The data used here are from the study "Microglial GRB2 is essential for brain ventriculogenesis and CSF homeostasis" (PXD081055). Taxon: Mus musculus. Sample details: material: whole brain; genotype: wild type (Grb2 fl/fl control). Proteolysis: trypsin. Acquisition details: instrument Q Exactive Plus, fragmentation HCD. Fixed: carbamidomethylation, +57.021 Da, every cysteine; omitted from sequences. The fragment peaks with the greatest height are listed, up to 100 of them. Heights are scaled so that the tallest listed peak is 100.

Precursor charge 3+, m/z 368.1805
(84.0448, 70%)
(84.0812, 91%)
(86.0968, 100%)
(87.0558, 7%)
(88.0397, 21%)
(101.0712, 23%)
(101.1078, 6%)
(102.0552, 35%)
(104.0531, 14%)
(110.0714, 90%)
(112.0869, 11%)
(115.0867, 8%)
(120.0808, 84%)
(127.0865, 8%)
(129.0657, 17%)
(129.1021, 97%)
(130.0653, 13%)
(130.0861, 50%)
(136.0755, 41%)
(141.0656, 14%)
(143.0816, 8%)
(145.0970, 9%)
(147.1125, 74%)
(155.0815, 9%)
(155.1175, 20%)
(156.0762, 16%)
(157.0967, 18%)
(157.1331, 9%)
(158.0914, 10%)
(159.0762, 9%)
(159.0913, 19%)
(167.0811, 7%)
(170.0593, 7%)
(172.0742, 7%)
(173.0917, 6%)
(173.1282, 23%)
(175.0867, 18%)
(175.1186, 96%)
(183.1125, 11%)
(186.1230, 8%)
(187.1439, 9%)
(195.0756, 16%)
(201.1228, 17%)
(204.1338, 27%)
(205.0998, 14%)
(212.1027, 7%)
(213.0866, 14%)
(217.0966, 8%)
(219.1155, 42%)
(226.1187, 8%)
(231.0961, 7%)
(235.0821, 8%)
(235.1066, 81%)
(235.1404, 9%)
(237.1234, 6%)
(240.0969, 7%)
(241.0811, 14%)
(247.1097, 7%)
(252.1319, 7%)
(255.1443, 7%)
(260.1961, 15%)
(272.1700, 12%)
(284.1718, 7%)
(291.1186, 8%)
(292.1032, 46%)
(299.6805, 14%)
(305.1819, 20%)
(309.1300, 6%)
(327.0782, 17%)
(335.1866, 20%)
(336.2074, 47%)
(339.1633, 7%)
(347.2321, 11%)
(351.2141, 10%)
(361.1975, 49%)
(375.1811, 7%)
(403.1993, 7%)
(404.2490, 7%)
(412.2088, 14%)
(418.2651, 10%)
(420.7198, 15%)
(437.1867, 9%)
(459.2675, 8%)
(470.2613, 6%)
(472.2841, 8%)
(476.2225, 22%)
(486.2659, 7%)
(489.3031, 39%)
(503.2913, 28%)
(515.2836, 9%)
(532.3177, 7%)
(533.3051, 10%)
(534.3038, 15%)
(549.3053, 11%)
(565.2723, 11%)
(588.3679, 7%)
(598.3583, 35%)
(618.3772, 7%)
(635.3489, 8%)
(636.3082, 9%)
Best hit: DFGNHQVTGK
ID confidence: confident, 99%
PTMs: none
Precursor error: -0.6 ppm
Cleavages seen: 6 of 9
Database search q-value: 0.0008
Protein: RAB11-binding protein RELCH (Relch, Q148V7)
Position in protein: 310-319
Protein's organism: Mus musculus
Observed mass: 1101.520 Da
Explained peaks: 147.1125 y1, 204.1338 y2, 305.1819 y3, 404.2490 y4, 335.1866 y6++, 420.7198 y8++, 129.1021 y1-H2O, 130.0861 y1-NH3, 186.1230 y2-H2O, 515.2836 y5-NH3, 412.2088 y8-NH3++, 88.0397 a1, 235.1066 a2, 309.1300 internal GNH, 437.1867 internal GNHQ, 84.0448 immonium Q-NH3, 84.0812 immonium K-NH3, 87.0558 immonium N, 101.0712 immonium Q, 101.1078 immonium K, 110.0714 immonium H, 120.0808 immonium F